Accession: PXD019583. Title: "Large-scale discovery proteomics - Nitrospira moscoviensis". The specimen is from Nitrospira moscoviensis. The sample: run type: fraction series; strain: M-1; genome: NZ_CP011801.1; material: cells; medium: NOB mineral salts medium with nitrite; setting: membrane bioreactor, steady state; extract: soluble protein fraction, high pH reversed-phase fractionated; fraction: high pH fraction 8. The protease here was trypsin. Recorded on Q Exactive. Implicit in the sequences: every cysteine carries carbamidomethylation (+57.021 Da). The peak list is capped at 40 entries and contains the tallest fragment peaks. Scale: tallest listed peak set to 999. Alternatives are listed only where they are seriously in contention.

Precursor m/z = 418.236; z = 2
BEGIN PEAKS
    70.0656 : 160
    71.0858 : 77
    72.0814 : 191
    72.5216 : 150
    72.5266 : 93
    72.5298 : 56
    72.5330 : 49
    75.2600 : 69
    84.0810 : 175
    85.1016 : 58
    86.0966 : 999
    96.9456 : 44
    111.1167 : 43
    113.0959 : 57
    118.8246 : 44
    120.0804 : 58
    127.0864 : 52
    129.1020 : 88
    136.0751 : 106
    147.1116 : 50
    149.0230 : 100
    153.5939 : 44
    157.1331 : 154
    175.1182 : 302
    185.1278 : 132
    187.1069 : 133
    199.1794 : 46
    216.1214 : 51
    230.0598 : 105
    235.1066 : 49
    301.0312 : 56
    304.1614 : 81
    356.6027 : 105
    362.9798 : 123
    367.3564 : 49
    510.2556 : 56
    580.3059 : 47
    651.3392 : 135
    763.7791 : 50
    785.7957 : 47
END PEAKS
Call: IAAYLER
Confidence: 98%
Other candidates: none
Mods: none | Monoisotopic mass: 834.4600 Da | Matched intensity: 45% | Source protein: Cytochrome c domain-containing protein (NITMOv2_3783, A0A0K2GH44) | Observed mass: 834.457 Da
Assignments:
BEGIN PEAKS
    70.0656 : 160 ?
    71.0858 : 77 ?
    72.0814 : 191 ?
    72.5216 : 150 ?
    72.5266 : 93 ?
    72.5298 : 56 ?
    72.5330 : 49 ?
    75.2600 : 69 ?
    84.0810 : 175 ?
    85.1016 : 58 ?
    86.0966 : 999 imm(L/I)
    96.9456 : 44 ?
    111.1167 : 43 ?
    113.0959 : 57 ?
    118.8246 : 44 ?
    120.0804 : 58 ?
    127.0864 : 52 ?
    129.1020 : 88 ?
    136.0751 : 106 imm(Y)
    147.1116 : 50 ?
    149.0230 : 100 ?
    153.5939 : 44 ?
    157.1331 : 154 a2
    175.1182 : 302 y1
    185.1278 : 132 b2
    187.1069 : 133 ?
    199.1794 : 46 ?
    216.1214 : 51 ?
    230.0598 : 105 ?
    235.1066 : 49 int AY
    301.0312 : 56 ?
    304.1614 : 81 y2
    356.6027 : 105 ?
    362.9798 : 123 ?
    367.3564 : 49 ?
    510.2556 : 56 ?
    580.3059 : 47 y4
    651.3392 : 135 y5
    763.7791 : 50 ?
    785.7957 : 47 ?
END PEAKS